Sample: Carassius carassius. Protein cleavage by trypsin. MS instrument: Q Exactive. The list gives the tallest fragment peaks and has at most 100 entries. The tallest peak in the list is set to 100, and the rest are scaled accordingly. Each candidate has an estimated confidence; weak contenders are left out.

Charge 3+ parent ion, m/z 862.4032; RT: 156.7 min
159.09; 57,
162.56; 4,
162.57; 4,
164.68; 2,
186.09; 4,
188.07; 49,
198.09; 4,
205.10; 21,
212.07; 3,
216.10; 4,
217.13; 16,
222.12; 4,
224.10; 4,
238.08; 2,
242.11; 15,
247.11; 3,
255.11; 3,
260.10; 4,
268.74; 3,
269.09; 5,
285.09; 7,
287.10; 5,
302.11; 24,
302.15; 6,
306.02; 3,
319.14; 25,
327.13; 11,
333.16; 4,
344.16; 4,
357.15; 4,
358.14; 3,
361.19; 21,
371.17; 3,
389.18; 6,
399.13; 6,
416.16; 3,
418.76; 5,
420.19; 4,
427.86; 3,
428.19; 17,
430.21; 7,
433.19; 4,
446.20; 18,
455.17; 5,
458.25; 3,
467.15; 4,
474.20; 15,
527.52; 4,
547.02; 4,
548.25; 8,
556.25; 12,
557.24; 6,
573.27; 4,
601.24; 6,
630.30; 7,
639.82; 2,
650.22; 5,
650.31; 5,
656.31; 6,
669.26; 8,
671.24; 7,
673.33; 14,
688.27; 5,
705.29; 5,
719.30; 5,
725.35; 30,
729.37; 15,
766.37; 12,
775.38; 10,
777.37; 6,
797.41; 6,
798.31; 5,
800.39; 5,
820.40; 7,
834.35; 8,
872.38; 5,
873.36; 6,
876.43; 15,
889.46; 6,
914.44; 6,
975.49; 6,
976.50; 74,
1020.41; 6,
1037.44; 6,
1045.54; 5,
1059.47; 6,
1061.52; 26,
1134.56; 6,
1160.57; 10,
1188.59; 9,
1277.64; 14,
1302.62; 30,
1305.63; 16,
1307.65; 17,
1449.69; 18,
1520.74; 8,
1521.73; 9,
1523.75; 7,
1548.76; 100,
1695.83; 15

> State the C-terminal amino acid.
It is tryptophan (W).

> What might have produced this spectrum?
SGPFGQVFRPDNFVFGQSGAGNNW
Probability correct: 0.99
Could also be: none found

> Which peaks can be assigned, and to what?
[(159.09, "immonium W"), (186.09, "int. GQ"), (198.09, "int. QS-H2O"), (205.10, "y1"), (216.10, "int. QS"), (224.10, "b3-H2O"), (242.11, "b3"), (302.11, "y2-NH3"), (302.15, "int. GPF"), (319.14, "y2"), (327.13, "int. PDN"), (333.16, "int. FGQ"), (361.19, "a4"), (371.17, "b4-H2O"), (389.18, "b4"), (416.16, "y3-NH3"), (420.19, "int. FGQS"), (428.19, "b5-H2O"), (430.21, "int. PFGQ"), (433.19, "y3"), (446.20, "b5"), (474.20, "int. PDNF"), (556.25, "b6-H2O"), (557.24, "b6-NH3"), (573.27, "int. PDNFV"), (601.24, "y6-NH3"), (673.33, "b7"), (688.27, "y7-NH3"), (705.29, "y7"), (725.35, "b13 2+"), (766.37, "b14-NH3 2+"), (820.40, "b8"), (976.50, "b9"), (1020.41, "y10-NH3"), (1037.44, "y10"), (1302.62, "b12"), (1449.69, "b13"), (1548.76, "b14"), (1695.83, "b15")]